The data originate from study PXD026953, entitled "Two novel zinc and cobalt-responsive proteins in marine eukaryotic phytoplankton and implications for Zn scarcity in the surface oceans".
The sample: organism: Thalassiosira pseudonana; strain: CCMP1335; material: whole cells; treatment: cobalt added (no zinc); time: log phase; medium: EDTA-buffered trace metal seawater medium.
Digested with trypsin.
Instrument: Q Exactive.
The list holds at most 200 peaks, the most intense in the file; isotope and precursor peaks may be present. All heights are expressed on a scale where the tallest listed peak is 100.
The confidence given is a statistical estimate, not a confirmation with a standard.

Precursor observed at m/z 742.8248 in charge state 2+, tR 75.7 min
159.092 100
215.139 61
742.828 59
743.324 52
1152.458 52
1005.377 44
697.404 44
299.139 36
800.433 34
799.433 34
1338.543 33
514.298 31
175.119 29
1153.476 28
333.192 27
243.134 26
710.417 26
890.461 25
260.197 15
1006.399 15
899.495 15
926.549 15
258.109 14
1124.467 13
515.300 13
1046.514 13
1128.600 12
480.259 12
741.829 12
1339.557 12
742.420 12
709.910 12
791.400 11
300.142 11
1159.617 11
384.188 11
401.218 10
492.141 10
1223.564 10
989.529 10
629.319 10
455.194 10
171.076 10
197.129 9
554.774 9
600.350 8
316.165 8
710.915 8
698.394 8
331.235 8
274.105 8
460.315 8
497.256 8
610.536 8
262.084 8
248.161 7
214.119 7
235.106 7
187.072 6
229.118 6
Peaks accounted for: 333.192 (y2+), 480.259 (y3+), 497.256 (y7++), 554.774 (y8++), 1223.564 (y9+), 262.084 (b2+), 492.141 (b4+), 1005.377 (b8+), 1152.458 (b9+), 1338.543 (b10+), 316.165 (y2-NH3+), 1124.467 (a9+), 742.828 (precursor++), 159.092 (immonium W), 743.324 (precursor++ isotope), 1339.557 (b10+ isotope)
Best match: C[Carbamidomethyl]TDDLRDEFWK [98%]
Modifications: carbamidomethylation on C1
Theoretical neutral mass: 1483.6402 Da
Mass error: -3.5 ppm
Backbone bonds with an ion: 6 of 10
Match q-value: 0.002
Measured neutral mass: 1483.635 Da
Order not shown by the fragments: C1-T2, L5-E8